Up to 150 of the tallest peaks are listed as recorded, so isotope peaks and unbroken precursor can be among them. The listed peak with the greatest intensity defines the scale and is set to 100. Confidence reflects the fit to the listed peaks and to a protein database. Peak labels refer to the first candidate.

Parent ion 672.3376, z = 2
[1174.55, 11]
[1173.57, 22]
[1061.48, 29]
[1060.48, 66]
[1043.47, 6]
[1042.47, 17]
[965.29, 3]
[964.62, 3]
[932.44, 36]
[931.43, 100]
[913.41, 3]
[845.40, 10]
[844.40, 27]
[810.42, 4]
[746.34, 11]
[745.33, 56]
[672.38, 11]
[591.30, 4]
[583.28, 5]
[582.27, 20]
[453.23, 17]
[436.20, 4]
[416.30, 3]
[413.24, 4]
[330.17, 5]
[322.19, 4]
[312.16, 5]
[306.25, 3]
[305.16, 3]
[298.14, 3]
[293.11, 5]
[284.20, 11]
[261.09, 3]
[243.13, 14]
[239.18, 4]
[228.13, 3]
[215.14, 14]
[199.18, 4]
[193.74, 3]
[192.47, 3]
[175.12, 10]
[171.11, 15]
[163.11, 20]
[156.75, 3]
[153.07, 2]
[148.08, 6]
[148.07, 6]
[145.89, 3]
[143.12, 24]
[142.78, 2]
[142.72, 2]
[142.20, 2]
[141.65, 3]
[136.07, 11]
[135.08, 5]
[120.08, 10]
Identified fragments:
- 175.12: y1 +R
- 322.19: y2 +F
- 453.23: y3 +M
- 582.27: y4 +E
- 745.33: y5 +Y
- 844.40: y6 +V
- 931.43: y7 +S
- 1060.48: y8 +E
- 1173.57: y9 +L
- 171.11: b2 +GL
- 284.20: b3 +L
- 413.24: b4 +E
- 305.16: y2-NH3
- 436.20: y3-NH3
- 1042.47: y8-H2O
- 143.12: a2
- 215.14: internal-LE-CO
- 243.13: internal-LE
- 261.09: internal-EM
- 293.11: internal-YE
- 312.16: internal-LES-H2O
- 330.17: internal-LES
- 120.08: imm F
- 136.07: imm Y
- 583.28: y4 iso1
- 746.34: y5 iso1
- 932.44: y7 iso1
- 1043.47: y8-H2O iso1
- 1061.48: y8 iso1
Ranked matches:
1. GLLESVYEMFR, very high
Modified residues: none | Theoretical neutral mass: 1342.6591 Da | Mass error: +1.1 ppm | Protein: DNA-dependent protein kinase catalytic subunit (PRKDC, P78527) | Measured neutral mass: 1342.661 Da | Termini: one end was not made by the enzyme | Order not fixed by the main ion series: G1-L2

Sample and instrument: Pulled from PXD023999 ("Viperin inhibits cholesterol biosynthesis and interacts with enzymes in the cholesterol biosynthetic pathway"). The sample was sourced from Homo sapiens. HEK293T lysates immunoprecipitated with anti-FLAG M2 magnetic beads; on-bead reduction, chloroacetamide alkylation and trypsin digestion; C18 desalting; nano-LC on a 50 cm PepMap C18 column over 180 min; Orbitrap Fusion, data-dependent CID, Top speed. The digesting enzyme was trypsin. MS/MS on Orbitrap Fusion, fragmentation by HCD.